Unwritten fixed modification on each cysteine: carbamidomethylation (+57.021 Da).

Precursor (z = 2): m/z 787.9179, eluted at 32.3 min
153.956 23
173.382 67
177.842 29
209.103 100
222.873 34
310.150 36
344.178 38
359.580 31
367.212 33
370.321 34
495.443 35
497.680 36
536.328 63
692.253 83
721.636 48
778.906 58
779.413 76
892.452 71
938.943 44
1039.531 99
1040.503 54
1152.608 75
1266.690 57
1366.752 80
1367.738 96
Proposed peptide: HATLLFSGTAQSSVR
Confidence in the match: 90%
Modifications: none
Molecular formula: C68H111N21O22
Intensity explained: 47%
Backbone bonds with an ion: 5 of 14
From protein: Pyruvate dehydrogenase E1 component (aceE, A0A0D8FY29)
Location: 802-816
Order not shown by the fragments: H1-A2, S7-R15
Fragment matches: 892.452: y9; 1039.531: y10 +F; 1152.608: y11 +L; 1366.752: y13 +TL; 209.103: b2 +HA; 310.150: b3 +T; 536.328: b5 +LL; 778.906: parent-H2O^2; 779.413: parent-NH3^2

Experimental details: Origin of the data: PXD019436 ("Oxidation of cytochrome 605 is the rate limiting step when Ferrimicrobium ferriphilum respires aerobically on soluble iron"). Organism of origin: Ferrimicrobium acidiphilum DSM 19497. Conditions of this sample: strain: DSM 19497; material: cells. The protease here was trypsin. Which instrument and fragmentation? Orbitrap Fusion and HCD.